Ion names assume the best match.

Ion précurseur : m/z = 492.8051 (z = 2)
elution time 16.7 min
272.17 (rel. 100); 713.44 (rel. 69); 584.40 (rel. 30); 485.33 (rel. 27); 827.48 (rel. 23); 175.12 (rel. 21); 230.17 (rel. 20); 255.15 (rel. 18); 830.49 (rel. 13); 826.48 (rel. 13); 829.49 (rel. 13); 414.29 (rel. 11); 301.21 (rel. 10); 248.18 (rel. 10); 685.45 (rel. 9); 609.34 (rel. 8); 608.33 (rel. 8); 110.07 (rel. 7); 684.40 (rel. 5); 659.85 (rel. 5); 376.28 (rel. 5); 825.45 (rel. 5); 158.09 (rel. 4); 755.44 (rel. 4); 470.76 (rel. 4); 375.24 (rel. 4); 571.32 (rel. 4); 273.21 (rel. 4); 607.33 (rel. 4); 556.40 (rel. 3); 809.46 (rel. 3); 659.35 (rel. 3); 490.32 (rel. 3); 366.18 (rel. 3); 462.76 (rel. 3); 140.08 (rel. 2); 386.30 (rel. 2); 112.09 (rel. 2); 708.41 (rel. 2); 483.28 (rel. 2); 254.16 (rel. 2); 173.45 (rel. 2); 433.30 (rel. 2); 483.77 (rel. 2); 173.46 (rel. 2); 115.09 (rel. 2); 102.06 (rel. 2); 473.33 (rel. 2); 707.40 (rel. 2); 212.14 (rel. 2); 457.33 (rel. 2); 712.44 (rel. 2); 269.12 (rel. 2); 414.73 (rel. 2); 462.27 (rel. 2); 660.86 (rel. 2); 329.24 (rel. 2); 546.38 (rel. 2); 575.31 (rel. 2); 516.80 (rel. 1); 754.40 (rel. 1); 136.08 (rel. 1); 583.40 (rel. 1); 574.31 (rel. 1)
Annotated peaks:
175.12 y1
272.17 y2
571.32 y5
684.40 y6
301.21 b1
414.29 b2
485.33 b3
584.40 b4
713.44 b5
158.09 y1-NH3
254.16 y2-H2O
255.15 y2-NH3
273.21 a1
386.30 a2
457.33 a3
556.40 a4
102.06 imm E
112.09 imm R-NH3
230.17 whole tag
Assignment: [TMT6plex]-ALAVEPR [98%]
Mods: a TMT 6/10/11-plex tag on the N-terminus | Calculated mass: 983.5967 Da | Precursor mass error: -1.0 ppm | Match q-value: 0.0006 | Stretches of unproven order: none

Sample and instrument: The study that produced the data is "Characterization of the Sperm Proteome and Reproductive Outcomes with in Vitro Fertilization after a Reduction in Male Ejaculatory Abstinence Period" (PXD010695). Taxon: Homo sapiens. Sample details: material: sperm from semen; clinical group: normal. Cleavage enzyme: trypsin. Setup: Orbitrap Fusion, HCD.